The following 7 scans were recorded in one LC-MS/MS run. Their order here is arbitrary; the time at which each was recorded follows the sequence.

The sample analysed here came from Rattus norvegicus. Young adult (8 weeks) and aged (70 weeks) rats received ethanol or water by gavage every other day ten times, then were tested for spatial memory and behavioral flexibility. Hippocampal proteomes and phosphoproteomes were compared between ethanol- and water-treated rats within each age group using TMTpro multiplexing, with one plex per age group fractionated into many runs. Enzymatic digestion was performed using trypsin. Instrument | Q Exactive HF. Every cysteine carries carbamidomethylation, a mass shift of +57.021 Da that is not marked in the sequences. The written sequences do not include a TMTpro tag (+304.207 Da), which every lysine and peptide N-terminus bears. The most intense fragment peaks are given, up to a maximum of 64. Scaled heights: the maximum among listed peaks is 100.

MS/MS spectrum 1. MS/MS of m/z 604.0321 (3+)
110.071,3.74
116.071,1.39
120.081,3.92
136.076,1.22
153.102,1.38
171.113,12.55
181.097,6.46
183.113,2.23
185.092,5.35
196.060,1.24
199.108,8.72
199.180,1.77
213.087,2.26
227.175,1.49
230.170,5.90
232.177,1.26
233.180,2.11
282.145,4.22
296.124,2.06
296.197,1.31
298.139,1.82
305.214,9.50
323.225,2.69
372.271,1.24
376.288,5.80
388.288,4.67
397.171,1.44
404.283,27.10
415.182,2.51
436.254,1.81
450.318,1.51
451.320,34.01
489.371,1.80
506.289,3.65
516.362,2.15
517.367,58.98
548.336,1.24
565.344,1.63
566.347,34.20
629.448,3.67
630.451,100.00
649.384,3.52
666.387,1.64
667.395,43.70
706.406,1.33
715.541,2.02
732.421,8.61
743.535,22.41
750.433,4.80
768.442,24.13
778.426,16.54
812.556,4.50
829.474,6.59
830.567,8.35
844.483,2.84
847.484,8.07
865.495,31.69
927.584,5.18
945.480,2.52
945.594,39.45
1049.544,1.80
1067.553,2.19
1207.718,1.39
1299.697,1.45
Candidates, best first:
* VLLISDPTTDK, probability 0.99
What each peak is:
  451.320 y1+
  566.347 y2+
  667.395 y3+
  768.442 y4+
  865.495 y5+
  1067.553 y7+
  404.283 b1+
  517.367 b2+
  630.451 b3+
  743.535 b4+
  830.567 b5+
  945.594 b6+
  548.336 y2-H2O+
  649.384 y3-H2O+
  750.433 y4-H2O+
  847.484 y5-H2O+
  1049.544 y7-H2O+
  812.556 b5-H2O+
  927.584 b6-H2O+
  376.288 a1+
  489.371 a2+
  715.541 a4+
  171.113 internal PT-CO
  181.097 internal PT-H2O
  185.092 internal DP-CO
  199.108 internal PT
  199.180 internal LL-CO
  213.087 internal DP
  227.175 internal LL
  415.182 internal DPTT
  305.214 cleaved tag
tR = 80.3 min

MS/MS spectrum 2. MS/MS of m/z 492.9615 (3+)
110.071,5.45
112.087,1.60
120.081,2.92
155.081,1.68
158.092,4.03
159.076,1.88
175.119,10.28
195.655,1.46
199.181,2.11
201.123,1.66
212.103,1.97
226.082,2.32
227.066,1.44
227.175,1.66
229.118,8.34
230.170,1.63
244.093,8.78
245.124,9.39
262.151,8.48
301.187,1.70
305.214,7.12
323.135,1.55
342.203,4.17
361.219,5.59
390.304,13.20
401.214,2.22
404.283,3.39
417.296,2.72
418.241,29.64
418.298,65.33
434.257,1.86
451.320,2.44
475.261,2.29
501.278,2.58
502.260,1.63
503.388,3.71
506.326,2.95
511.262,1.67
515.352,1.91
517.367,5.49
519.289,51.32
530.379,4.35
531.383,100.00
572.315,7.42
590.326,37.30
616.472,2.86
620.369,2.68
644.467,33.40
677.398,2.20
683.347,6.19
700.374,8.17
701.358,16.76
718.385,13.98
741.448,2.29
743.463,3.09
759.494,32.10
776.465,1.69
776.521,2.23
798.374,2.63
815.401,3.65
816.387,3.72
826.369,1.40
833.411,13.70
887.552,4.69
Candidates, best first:
* ILLDQATGVSR, probability 0.99
What each peak is:
  175.119 y1+
  262.151 y2+
  361.219 y3+
  418.241 y4+
  519.289 y5+
  590.326 y6+
  718.385 y7+
  833.411 y8+
  418.298 b1+
  531.383 b2+
  644.467 b3+
  759.494 b4+
  887.552 b5+
  158.092 y1-NH3+
  245.124 y2-NH3+
  401.214 y4-NH3+
  501.278 y5-H2O+
  502.260 y5-NH3+
  572.315 y6-H2O+
  700.374 y7-H2O+
  701.358 y7-NH3+
  815.401 y8-H2O+
  816.387 y8-NH3+
  390.304 a1+
  503.388 a2+
  616.472 a3+
  159.076 internal TG
  199.181 internal LL-CO
  201.123 internal LD-CO
  227.175 internal LL
  229.118 internal LD
  244.093 internal DQ
  342.203 internal LLD
  112.087 imm(R-NH3)
  305.214 cleaved tag
tR = 68.5 min

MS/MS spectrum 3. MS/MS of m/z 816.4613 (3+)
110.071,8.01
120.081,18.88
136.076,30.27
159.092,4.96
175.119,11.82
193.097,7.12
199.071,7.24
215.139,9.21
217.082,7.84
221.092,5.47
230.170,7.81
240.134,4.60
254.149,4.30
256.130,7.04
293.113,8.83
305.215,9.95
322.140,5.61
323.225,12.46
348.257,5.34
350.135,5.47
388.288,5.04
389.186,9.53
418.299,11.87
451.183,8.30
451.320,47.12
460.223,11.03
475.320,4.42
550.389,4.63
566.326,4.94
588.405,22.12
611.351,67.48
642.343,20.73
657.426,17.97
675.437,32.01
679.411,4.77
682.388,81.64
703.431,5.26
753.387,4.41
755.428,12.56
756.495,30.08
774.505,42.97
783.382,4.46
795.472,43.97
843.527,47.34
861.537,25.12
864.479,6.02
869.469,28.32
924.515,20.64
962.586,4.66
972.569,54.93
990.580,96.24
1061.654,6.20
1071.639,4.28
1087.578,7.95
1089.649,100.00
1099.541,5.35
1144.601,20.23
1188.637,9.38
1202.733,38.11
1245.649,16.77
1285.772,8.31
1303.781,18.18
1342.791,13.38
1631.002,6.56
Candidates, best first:
* IGLSVSEVITGYEIACK, probability 0.99
What each peak is:
  451.320 y1+
  611.351 y2+
  682.388 y3+
  795.472 y4+
  924.515 y5+
  1087.578 y6+
  1144.601 y7+
  1245.649 y8+
  418.299 b1+
  475.320 b2+
  588.405 b3+
  675.437 b4+
  774.505 b5+
  861.537 b6+
  990.580 b7+
  1089.649 b8+
  1202.733 b9+
  1303.781 b10+
  657.426 b4-H2O+
  756.495 b5-H2O+
  843.527 b6-H2O+
  972.569 b7-H2O+
  1071.639 b8-H2O+
  1285.772 b10-H2O+
  1342.791 b11-H2O+
  962.586 a7+
  1061.654 a8+
  193.097 internal GY-CO
  199.071 internal SE-H2O
  215.139 internal IT
  217.082 internal SE
  221.092 internal GY
  293.113 internal YE
  322.140 internal TGY
  350.135 internal GYE
  451.183 internal TGYE
  136.076 imm(Y)
  305.215 cleaved tag
tR = 98.1 min

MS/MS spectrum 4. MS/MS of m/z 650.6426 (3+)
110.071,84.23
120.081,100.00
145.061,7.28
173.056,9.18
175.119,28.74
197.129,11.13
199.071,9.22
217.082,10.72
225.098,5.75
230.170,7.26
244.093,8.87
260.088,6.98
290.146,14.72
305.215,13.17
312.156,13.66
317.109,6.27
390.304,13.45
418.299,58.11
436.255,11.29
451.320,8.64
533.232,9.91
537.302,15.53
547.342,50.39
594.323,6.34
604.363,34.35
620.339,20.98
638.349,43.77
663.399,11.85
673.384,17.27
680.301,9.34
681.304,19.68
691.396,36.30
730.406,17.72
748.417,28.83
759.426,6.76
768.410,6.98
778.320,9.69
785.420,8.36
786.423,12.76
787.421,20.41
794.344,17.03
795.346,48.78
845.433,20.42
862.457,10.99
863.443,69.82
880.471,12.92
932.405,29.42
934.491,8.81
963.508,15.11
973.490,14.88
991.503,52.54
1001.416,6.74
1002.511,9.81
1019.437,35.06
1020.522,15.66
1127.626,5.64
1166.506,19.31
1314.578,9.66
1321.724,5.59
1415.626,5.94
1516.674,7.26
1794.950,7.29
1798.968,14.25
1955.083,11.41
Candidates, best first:
* MTTFFSHNFNEDR, probability 0.99
What each peak is:
  175.119 y1+
  290.146 y2+
  533.232 y4+
  680.301 y5+
  794.344 y6+
  436.255 b1+
  537.302 b2+
  638.349 b3+
  785.420 b4+
  1001.416 y8-NH3+
  620.339 b3-H2O+
  110.071 imm(H)
  120.081 imm(F)
  305.215 cleaved tag
tR = 65.8 min

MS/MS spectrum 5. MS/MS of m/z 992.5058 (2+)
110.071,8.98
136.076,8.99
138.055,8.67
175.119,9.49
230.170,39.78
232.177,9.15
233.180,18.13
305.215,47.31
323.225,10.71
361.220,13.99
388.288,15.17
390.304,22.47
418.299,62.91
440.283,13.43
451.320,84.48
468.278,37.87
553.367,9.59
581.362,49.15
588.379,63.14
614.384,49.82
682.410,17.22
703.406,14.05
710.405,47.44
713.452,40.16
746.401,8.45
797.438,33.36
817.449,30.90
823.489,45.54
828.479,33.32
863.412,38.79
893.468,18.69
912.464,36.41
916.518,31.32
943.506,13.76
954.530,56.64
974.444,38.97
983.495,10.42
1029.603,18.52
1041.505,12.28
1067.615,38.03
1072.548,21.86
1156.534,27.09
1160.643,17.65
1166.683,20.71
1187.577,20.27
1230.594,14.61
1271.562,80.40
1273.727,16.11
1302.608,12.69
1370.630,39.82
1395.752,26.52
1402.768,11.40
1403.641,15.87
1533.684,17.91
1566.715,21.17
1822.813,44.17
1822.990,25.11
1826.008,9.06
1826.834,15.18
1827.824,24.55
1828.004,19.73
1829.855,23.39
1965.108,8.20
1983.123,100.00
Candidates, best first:
* LYTDDEDDVYK, probability 0.99
What each peak is:
  451.320 y1+
  614.384 y2+
  713.452 y3+
  828.479 y4+
  943.506 y5+
  1072.548 y6+
  1187.577 y7+
  1302.608 y8+
  1403.641 y9+
  1566.715 y10+
  418.299 b1+
  581.362 b2+
  682.410 b3+
  797.438 b4+
  912.464 b5+
  1041.505 b6+
  1156.534 b7+
  1271.562 b8+
  1370.630 b9+
  1533.684 b10+
  390.304 a1+
  553.367 a2+
  983.495 p-H2O++
  136.076 imm(Y)
  305.215 cleaved tag
tR = 79.2 min

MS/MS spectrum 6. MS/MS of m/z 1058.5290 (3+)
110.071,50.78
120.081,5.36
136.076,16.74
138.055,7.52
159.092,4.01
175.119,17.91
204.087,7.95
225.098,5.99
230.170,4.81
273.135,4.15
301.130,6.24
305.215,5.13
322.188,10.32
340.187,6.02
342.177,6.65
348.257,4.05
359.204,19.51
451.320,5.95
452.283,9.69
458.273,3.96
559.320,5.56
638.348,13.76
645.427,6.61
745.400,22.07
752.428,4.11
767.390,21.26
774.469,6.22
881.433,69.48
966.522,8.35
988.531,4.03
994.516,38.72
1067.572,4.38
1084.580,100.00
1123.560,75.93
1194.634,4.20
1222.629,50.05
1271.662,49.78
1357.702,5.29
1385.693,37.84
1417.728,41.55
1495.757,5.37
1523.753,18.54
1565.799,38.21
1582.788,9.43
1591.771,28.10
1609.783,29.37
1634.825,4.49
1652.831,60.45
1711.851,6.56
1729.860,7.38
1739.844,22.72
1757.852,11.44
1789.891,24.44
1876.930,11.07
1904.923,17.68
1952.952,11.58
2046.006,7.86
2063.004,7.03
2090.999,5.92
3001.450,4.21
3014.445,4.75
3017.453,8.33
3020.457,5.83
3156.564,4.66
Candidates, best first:
* FGEENIEVYHSFFWPLEWTVPSR, probability 0.99
What each peak is:
  175.119 y1+
  359.204 y3+
  458.273 y4+
  559.320 y5+
  745.400 y6+
  1084.580 y9+
  1417.728 y11+
  452.283 b1+
  638.348 b3+
  767.390 b4+
  881.433 b5+
  994.516 b6+
  1123.560 b7+
  1222.629 b8+
  1385.693 b9+
  1609.783 b11+
  342.177 y3-NH3+
  1591.771 b11-H2O+
  966.522 a6+
  1194.634 a8+
  1357.702 a9+
  225.098 internal HS
  273.135 internal YH-CO
  301.130 internal YH
  340.187 internal PLE
  110.071 imm(H)
  120.081 imm(F)
  136.076 imm(Y)
  159.092 imm(W)
  305.215 cleaved tag
tR = 102.3 min

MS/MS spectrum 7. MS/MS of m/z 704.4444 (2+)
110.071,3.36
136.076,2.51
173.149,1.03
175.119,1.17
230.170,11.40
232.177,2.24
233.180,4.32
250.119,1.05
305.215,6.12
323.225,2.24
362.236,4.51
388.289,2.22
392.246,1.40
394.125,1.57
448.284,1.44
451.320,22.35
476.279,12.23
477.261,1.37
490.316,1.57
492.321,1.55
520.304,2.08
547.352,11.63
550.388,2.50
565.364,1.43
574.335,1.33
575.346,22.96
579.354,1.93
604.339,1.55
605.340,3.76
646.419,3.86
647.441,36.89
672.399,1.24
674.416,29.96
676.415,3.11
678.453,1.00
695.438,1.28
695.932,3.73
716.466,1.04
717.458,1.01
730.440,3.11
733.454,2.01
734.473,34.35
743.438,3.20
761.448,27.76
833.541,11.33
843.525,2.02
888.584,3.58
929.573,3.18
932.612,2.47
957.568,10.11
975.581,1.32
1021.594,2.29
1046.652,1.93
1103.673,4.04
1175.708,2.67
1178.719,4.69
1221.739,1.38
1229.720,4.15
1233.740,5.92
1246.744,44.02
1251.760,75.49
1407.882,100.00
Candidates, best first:
* GNVVSPVK, probability 0.99
What each peak is:
  451.320 y1+
  550.388 y2+
  647.441 y3+
  734.473 y4+
  833.541 y5+
  932.612 y6+
  1046.652 y7+
  362.236 b1+
  476.279 b2+
  575.346 b3+
  674.416 b4+
  761.448 b5+
  957.568 b7+
  716.466 y4-H2O+
  743.438 b5-H2O+
  448.284 a2+
  547.352 a3+
  646.419 a4+
  733.454 a5+
  929.573 a7+
  695.438 p-H2O++
  695.932 p-NH3++
  1407.882 p+
  305.215 cleaved tag
tR = 50.0 min